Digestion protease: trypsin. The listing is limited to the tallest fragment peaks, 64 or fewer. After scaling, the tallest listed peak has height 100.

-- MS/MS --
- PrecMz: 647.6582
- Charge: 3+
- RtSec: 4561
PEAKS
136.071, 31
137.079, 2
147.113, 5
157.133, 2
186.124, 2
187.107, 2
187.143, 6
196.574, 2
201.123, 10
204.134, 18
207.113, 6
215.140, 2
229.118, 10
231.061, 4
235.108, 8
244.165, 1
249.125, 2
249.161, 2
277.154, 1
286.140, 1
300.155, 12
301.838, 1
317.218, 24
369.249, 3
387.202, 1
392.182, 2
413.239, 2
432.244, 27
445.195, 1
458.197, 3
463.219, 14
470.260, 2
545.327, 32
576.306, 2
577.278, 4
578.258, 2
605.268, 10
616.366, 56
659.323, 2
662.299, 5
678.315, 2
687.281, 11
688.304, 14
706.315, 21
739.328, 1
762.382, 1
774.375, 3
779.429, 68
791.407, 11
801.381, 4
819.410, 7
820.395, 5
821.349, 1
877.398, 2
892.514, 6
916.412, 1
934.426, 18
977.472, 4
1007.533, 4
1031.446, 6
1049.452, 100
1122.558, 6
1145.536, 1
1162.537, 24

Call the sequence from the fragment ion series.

For the precursor at m/z 647.6582 in charge state 3+, the neutral mass is 1939.953 Da.

Beginning at water plus a proton (19.018), read the y ions from the C-terminus:
y1 147.113: +128.095 = K
y2 204.134: +57.021 = G
y3 317.218: +113.084 = L/I
y4 432.244: +115.026 = D
y5 545.327: +113.083 = L/I
y6 616.366: +71.039 = A
y7 779.429: +163.063 = Y
y8 892.514: +113.085 = L/I
y9 1007.533: +115.019 = D
y10 1122.558: +115.025 = D
Intact peptide (MH+) less the final y ion: 818.40 = an unread stretch

b ladder, read from the N-terminal end, beginning with a proton (1.007):
b ion 458.197: +457.190 = an unread stretch
b ion 605.268: +147.071 = F
b ion 706.315: +101.047 = T
b ion 934.426: +228.111 = a gap that fits D + L/I, or E + V, or M + P (order open)
b ion 1049.452: +115.026 = D
b ion 1162.537: +113.085 = L/I

b 706.315 plus y 1122.558 differs from the neutral mass plus two protons by 113.09 = L/I

The steps fix <gap 457.190>FTLDDLYALDLGK, where a mass stands for residues that they leave open. Each L may be isoleucine.

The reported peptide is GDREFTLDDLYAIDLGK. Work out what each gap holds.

GDRE weighs 457.192, for the gap of 457.190.
Its calculated mass is 1939.953 Da, and the precursor gives 1939.953.

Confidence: secure, 99%
Fragment assignments: 147.113 (y(1)), 186.124 (y(2)-18), 187.107 (y(2)-17), 187.143 (int. TL-28), 201.123 (int. LD-28), 204.134 (y(2)), 207.113 (int. YA-28), 215.140 (int. TL), 229.118 (int. LD), 231.061 (int. DD), 235.108 (int. YA), 249.125 (int. FT), 249.161 (int. LY-28), 277.154 (int. LY), 286.140 (int. DLG), 300.155 (int. AID), 317.218 (y(3)), 392.182 (int. DLY), 413.239 (int. AIDL), 432.244 (y(4)), 445.195 (int. TLDD), 458.197 (b(4)), 463.219 (int. DLYA), 545.327 (y(5)), 605.268 (b(5)), 616.366 (y(6)), 678.315 (a(6)), 688.304 (b(6)-18), 706.315 (b(6)), 779.429 (y(7)), 801.381 (b(7)-18), 892.514 (y(8)), 916.412 (b(8)-18), 934.426 (b(8)), 1007.533 (y(9)), 1031.446 (b(9)-18), 1049.452 (b(9)), 1122.558 (y(10)), 1162.537 (b(10))